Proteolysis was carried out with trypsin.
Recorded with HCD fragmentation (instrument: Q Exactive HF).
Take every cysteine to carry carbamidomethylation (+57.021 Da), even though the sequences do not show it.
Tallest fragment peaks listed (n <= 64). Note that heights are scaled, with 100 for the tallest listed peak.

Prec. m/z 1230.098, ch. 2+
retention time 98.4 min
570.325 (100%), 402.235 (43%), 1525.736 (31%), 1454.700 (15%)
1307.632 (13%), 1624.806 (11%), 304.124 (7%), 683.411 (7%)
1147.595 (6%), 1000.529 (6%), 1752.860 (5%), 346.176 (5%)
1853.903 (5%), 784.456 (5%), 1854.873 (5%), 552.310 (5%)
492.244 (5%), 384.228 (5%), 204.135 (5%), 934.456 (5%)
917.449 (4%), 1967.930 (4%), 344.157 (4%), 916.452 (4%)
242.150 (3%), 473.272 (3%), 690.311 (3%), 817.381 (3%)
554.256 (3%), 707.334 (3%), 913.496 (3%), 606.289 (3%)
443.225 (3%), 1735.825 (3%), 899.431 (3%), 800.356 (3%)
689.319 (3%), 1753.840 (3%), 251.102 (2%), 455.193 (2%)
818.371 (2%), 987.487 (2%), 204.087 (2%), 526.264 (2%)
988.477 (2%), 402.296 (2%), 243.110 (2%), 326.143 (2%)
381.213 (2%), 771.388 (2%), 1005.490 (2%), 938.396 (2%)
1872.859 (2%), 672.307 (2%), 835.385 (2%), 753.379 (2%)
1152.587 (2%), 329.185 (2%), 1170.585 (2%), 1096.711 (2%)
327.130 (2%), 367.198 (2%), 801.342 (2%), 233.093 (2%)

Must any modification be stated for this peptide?
Modifications to report: none.

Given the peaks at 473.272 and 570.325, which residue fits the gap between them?
The spacing comes out at 97.053. That corresponds to proline (P), residue mass 97.053.

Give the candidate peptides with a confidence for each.
YSIQNTQVAFCFSETIPAPTGK (near certain)

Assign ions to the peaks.
204.14: y2; 233.09: b2-H2O; 242.15: int. IQ; 243.11: int. QN; 251.10: b2; 326.14: int. QNT-H2O; 329.19: int. SIQ; 344.16: int. QNT; 346.18: b3-H2O; 367.20: int. PAPT; 384.23: y4-H2O; 402.24: y4; 443.23: int. SIQN; 473.27: y5; 492.24: b4; 552.31: y6-H2O; 570.33: y6; 606.29: b5; 683.41: y7; 689.32: b6-H2O; 690.31: b6-NH3; 707.33: b6; 784.46: y8; 817.38: b7-H2O; 818.37: b7-NH3; 835.39: b7; 913.50: y9; 916.45: b8-H2O; 934.46: b8; 987.49: b9-H2O; 988.48: b9-NH3; 1000.53: y10; 1005.49: b9; 1147.60: y11; 1307.63: y12; 1454.70: y13; 1525.74: y14; 1624.81: y15; 1735.83: y16-NH3; 1752.86: y16; 1853.90: y17; 1872.86: b16-NH3; 1967.93: y18

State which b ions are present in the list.
b2, b4, b5, b6, b7, b8 and b9.

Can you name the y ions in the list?
y2, y4, y5, y6, y7, y8, y9, y10, y11, y12, y13, y14, y15, y16, y17 and y18.

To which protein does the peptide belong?
Somatotropin (GH1, P01246), residues 69 to 90 (not unique: other genes encoding it, 5).